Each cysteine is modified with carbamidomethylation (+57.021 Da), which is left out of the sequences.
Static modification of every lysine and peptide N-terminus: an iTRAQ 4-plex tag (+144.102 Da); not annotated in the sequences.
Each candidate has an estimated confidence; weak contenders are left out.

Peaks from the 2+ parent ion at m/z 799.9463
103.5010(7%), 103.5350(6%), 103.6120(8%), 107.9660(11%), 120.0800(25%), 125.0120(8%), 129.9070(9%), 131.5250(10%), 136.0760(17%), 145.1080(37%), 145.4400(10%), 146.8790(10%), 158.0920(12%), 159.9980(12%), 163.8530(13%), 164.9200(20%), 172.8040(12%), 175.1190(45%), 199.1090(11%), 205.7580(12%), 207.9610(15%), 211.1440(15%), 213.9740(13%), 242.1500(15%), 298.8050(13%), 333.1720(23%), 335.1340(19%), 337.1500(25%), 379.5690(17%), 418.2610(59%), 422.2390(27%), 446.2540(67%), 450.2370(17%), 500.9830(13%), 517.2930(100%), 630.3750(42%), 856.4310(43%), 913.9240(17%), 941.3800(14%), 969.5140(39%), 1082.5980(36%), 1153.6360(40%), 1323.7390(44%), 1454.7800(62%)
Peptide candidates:
#1 MGLALISGYNLFR (0.99)
Formula: C71[13C]3H119N18[15N]O18S; Monoisotopic mass: 1597.8772 Da; Precursor mass error: +0.5 ppm; Share of listed intensity explained: 62%; Protein: D-amino-acid oxidase (Dao, P18894); Protein's organism: Mus musculus; Observed mass: 1597.878 Da
Peak identities: Imm-F (120.0800) | Imm-Y (136.0760) | whole tag (145.1080) | y1-NH3 (158.0920) | y1 (175.1190) | internal-GLA (242.1500) | b2 (333.1720) | internal-GYN (335.1340) | a3 (418.2610) | b3 (446.2540) | b4 (517.2930) | b5 (630.3750) | y7 (856.4310) | y8 (969.5140) | y9 (1082.5980) | y10 (1153.6360) | y12 (1323.7390)

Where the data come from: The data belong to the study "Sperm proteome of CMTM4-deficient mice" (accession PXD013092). Source organism: Mus musculus. Recorded for this sample: material: sperm; itraq mix: Cmtm4 knockout and wild type. Cleavage enzyme: trypsin. For these measurements the instrument was Q Exactive.